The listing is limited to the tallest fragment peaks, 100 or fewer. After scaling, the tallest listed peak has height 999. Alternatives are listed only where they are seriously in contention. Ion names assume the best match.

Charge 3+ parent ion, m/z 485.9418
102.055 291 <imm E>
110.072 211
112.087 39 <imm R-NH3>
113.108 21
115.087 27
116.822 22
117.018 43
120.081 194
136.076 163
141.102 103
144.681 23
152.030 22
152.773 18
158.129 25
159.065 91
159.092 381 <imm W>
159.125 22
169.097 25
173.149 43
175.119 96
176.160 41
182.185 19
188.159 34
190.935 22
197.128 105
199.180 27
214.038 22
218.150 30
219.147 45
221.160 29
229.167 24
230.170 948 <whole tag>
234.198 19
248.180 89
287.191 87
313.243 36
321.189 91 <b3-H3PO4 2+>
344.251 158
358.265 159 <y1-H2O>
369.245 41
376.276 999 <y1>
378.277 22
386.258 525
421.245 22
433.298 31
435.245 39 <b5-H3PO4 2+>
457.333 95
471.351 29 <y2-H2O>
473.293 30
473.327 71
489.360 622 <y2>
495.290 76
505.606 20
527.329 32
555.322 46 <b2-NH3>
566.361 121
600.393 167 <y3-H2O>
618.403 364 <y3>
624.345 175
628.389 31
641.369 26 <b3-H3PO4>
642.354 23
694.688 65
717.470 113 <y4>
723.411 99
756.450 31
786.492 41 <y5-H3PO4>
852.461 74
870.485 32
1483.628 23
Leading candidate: [TMT6plex]-RWS[Phospho]VELK[TMT6plex], 99%
PTMs: a TMT 6/10/11-plex tag on the N-terminus, phosphorylation on S3 and a TMT 6/10/11-plex tag on K7
Elemental formula: C58[13C]8H109N14[15N]2O18P
Precursor error: -1.1 ppm
Explained intensity: 55%
Bond coverage: 4 of 6
Protein's organism: Homo sapiens
Observed mass: 1454.804 Da
Stretches of unproven order: R1-S3

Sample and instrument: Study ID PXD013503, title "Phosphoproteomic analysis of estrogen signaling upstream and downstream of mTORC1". Source species: Homo sapiens. Sample conditions: strain: MCF-7; material: cells; mixed conditions: estrogen; estrogen plus rapamycin. MS/MS acquired on Q Exactive.